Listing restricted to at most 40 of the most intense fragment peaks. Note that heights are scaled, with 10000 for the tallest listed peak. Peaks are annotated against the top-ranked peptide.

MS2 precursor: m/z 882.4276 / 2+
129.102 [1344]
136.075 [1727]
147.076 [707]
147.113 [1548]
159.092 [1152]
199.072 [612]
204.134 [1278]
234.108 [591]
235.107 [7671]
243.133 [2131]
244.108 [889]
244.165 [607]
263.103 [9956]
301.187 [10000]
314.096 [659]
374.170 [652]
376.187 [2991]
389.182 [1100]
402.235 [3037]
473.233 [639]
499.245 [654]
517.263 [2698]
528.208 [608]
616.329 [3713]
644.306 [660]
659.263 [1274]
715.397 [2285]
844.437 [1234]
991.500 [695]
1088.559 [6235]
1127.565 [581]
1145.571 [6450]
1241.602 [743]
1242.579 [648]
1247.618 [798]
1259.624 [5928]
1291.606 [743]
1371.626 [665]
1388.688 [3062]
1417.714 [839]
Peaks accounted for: 147.113 y1+, 204.134 y2+, 301.187 y3+, 402.235 y4+, 517.263 y5+, 616.329 y6+, 715.397 y7+, 844.437 y8+, 991.500 y9+, 1088.559 y10+, 1259.624 y12+, 263.103 b2+, 376.187 b3+, 129.102 y1-H2O+, 499.245 y5-H2O+, 1127.565 y11-H2O+, 659.263 b6-NH3+, 235.107 a2+, 243.133 internal-LE, 374.170 internal-PFE
Leading candidate: DFLENGPFEVVDTPGK (very high)
Calculated mass: 1762.8414 Da | Precursor mass error: -0.4 ppm | Bond coverage: 13 of 15 | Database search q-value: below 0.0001 | From protein: Mitochondrial acidic protein MAM33 (SMACR_06428, A0A8S8ZDT6) | Protein positions: 89-104 | Taxon: Sordaria macrospora | Observed mass: 1762.841 Da | Stretches of unproven order: D1-F2, N5-G6

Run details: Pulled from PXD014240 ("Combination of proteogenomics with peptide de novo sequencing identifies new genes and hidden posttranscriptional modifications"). Sample from Sordaria macrospora. Conditions of this sample: strain: R19027 (wild type); genotype: wild type; genome: PRJNA391581; material: mycelium; time: 7 days; medium: BMM liquid medium; method: trypsin digestion, pH 8. The protein sample was treated with trypsin for digestion.